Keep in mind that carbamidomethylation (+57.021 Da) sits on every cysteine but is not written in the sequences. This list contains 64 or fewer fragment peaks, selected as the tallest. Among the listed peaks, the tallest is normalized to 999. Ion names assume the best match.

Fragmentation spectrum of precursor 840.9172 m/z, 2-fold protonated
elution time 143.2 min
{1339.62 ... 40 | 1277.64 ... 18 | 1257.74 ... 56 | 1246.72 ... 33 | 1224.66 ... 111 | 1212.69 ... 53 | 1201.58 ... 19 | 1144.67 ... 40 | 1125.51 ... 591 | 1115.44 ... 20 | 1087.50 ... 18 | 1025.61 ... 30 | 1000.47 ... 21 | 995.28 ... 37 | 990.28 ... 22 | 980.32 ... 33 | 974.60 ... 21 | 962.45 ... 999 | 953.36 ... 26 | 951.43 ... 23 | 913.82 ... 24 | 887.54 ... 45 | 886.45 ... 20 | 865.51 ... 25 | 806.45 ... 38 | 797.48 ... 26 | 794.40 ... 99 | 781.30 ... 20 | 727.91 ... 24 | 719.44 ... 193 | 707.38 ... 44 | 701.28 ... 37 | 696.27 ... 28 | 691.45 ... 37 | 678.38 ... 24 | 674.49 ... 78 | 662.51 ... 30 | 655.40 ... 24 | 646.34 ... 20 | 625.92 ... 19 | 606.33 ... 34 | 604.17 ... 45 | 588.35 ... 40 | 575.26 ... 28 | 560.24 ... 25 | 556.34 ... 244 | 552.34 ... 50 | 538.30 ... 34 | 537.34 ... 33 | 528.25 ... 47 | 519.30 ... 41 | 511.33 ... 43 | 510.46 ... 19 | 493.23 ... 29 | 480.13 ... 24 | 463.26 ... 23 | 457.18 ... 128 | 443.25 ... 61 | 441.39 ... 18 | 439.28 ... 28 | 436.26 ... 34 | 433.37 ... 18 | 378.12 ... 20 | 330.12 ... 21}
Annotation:
436.26 y3 +CEK
537.34 y4 +T
707.38 y6 +GI
794.40 y7 +S
865.51 y8 +A
962.45 y9 +P
1125.51 y10 +Y
1224.66 y11 +V
1339.62 y12 +D
457.18 b4
556.34 b5 +V
719.44 b6 +Y
887.54 b8 +PA
974.60 b9 +S
1144.67 b11 +GI
519.30 y4-H2O
439.28 b4-H2O
538.30 b5-H2O
528.25 a5
691.45 a6
Top candidate: DILDVYPASGITCEK, very strong
Molecular formula: C73H117N17O26S; Calculated mass: 1679.8076 Da; Mass error: +7.3 ppm; Cleavages seen: 9 of 14; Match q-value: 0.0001

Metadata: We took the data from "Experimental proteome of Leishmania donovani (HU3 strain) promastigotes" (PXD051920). This sample is of Leishmania donovani origin. Sample conditions: strain: HU3; material: promastigote cells; time: mid-logarithmic growth phase; medium: RPMI with 10% fetal bovine serum and hemin. Protease used: trypsin. Spectra from LTQ Orbitrap Velos. Low-resolution MS/MS; allow 0.5 m/z on fragment masses.